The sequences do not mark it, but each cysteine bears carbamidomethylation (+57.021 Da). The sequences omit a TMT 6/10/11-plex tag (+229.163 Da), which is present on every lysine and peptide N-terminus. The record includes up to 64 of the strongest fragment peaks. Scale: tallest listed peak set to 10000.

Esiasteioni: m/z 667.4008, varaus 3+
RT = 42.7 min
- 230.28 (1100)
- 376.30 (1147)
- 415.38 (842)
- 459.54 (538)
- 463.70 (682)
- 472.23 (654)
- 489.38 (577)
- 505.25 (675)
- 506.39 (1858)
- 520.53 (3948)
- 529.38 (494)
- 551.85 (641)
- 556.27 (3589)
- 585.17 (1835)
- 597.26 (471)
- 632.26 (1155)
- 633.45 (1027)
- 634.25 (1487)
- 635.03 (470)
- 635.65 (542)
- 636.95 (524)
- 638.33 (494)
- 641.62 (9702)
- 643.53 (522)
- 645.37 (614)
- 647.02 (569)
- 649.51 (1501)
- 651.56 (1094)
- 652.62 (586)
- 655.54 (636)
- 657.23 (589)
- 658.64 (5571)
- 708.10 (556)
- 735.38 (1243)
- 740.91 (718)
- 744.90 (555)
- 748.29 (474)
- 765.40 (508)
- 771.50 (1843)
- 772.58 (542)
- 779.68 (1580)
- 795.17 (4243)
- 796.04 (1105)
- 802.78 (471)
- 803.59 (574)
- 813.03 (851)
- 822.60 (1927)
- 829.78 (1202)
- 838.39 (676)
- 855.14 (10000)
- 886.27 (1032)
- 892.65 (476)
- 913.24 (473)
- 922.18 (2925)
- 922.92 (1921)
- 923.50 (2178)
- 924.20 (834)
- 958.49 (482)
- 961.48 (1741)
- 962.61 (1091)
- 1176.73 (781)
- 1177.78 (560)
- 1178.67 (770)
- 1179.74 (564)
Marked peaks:
376.30  y1
415.38  b3++
505.25  y2
520.53  b5++
634.25  y3
735.38  y4
813.03  b10++
829.78  y10++
961.48  y6
962.61  y6 13C
Peptide candidates:
1. LEKPLPETEEK | high, 90%
Mods: only the fixed ones
Formula: C82[13C]12H157N16[15N]3O27
Calculated monoisotopic mass: 1999.1810 Da
Precursor mass error: -0.2 ppm
Matched intensity: 16%
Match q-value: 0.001
Protein: Remodeling and spacing factor 1 (Rsf1, E9PWW9)
Protein positions: 300-310
Species: Mus musculus
Precursor neutral mass: 1999.181 Da

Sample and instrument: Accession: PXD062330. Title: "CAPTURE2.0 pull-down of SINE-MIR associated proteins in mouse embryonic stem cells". organism=Mus musculus. Digestion protease: trypsin. Data were collected with CID fragmentation on Orbitrap Eclipse. MS2 resolution: low (0.5 m/z tolerance).